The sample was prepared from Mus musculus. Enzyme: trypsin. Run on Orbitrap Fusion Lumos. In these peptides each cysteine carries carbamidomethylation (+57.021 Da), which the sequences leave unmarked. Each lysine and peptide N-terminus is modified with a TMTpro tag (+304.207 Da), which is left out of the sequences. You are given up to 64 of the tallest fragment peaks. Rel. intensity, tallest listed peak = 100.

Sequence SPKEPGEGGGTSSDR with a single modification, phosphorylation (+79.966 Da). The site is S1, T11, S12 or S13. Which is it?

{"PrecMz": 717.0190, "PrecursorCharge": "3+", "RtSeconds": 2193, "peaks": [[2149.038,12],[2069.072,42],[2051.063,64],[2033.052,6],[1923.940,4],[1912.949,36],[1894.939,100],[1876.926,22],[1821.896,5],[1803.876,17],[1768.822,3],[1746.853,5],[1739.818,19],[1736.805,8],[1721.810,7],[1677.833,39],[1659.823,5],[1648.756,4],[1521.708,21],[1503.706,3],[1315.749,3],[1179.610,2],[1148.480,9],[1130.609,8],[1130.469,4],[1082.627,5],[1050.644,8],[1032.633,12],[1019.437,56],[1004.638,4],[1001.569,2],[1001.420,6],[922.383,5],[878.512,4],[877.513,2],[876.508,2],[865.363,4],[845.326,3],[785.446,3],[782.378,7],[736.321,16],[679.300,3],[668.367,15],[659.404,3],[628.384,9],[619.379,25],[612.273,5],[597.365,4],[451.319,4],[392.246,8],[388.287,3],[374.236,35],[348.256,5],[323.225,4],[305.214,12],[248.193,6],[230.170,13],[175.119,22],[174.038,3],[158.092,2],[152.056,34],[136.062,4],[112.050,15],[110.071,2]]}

Ion(s) y8+ at 736.321, y11+ at 1019.437 and y14+ at 1677.833: match for S1, no match for T11. The ions y8+ at 736.321, y11+ at 1019.437 and y14+ at 1677.833 fit S1 and not S12. ion(s): y8+ at 736.321, y11+ at 1019.437 and y14+ at 1677.833 | fits: S1 | does not fit: S13. The location is S1: S(ph)PKEPGEGGGTSSDR.

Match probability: 99%
Matched peaks: 1019.437: y11+; 1677.833: y14+; 175.119: y1+; 736.321: y8+; 1032.633: b4-H3PO4+; 305.214: cleaved tag; 2149.038: prec+; 1148.480: y12+; 1130.609: b4+; 782.378: y13-NH3++; 1001.420: y11-H2O+; 922.383: y10+; 1659.823: y14-H2O+; 865.363: y9+; 1130.469: y12-H2O+; 1315.749: b7-H3PO4+; 659.404: int. PKE; 679.300: y7+; 1001.569: b3+; 158.092: y1-NH3+